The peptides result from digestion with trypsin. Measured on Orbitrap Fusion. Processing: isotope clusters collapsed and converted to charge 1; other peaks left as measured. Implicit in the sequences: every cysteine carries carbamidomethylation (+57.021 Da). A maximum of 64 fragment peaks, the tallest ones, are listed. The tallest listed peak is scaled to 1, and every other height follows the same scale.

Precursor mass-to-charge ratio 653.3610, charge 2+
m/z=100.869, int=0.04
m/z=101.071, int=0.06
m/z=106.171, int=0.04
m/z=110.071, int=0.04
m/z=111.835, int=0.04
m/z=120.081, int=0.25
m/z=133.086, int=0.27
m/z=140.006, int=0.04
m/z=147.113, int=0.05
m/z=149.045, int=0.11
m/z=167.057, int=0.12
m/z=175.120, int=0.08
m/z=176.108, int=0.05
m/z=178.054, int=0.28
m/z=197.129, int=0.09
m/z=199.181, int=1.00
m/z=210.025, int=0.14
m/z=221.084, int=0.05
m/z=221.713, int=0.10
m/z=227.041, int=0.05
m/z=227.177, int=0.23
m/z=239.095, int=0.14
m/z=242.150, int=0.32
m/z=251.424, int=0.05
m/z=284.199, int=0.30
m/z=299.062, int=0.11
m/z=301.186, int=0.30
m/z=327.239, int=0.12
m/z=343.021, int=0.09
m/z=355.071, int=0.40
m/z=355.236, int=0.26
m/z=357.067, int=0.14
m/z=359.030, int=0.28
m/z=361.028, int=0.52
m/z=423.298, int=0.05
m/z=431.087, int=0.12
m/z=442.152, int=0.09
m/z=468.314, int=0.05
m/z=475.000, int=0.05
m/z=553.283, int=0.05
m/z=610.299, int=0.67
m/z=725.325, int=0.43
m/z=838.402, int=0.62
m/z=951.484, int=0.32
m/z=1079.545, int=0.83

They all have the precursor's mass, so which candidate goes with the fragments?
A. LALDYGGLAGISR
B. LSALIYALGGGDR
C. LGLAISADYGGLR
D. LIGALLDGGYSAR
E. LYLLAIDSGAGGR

D - LIGALLDGGYSAR. Compare the matched b and y ions: 1 for A, 1 for B, 6 for C, 11 for D and 1 for E.

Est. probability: 99%
Assigned peaks: y1 (175.120), y5 (553.283), y6 (610.299), y7 (725.325), y8 (838.402), y9 (951.484), y11 (1079.545), b2 (227.177), b3 (284.199), b4 (355.236), b5 (468.314), a2 (199.181), a4 (327.239), int(IGA) (242.150)